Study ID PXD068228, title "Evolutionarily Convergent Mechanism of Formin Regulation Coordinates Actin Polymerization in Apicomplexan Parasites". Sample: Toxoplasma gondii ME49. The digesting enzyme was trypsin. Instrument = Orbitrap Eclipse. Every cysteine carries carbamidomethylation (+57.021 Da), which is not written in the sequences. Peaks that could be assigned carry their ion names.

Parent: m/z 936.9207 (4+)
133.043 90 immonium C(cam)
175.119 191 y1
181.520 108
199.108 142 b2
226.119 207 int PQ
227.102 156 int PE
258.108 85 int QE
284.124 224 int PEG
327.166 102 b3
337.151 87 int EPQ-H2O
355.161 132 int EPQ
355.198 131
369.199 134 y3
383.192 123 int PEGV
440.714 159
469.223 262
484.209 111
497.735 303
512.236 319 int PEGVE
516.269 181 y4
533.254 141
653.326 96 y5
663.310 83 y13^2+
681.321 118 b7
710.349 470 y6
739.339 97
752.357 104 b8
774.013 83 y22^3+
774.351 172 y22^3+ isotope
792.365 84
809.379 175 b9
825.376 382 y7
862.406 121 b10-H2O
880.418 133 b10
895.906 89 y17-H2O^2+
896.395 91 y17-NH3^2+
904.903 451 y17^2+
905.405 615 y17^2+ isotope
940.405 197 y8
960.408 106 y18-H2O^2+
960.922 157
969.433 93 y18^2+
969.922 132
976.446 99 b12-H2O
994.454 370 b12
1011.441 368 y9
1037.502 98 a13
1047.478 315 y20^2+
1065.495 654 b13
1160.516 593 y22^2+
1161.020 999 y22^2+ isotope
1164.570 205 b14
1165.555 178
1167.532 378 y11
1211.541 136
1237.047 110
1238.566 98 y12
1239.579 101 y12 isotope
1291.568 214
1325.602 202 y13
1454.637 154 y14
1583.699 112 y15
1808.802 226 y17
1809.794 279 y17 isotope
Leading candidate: TPQPAGEAGAGGAVCTPEGVEPQEESAGVADDGHFGHR - fairly confident, 85%; or PTQPAGEAGAGGAVCTPEGVEPQEESAGVADDGHFGHR - doubtful, 15%
Mods: only the fixed ones | Elemental formula: C155H234N48O59S | Monoisotopic mass: 3743.6506 Da | Intensity explained: 83% | Backbone bonds with an ion: 26 of 37 | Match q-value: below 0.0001 | Protein: Hydrolase, NUDIX family protein (TGME49_227450, S8GFM7) | Taxon: Toxoplasma gondii | Neutral mass: 3743.654 Da | Stretches of unproven order: T1-P2, P4-E7, C15-T16, P17-E18, G19-V20, P22-Q23, G28-V29, G36-H37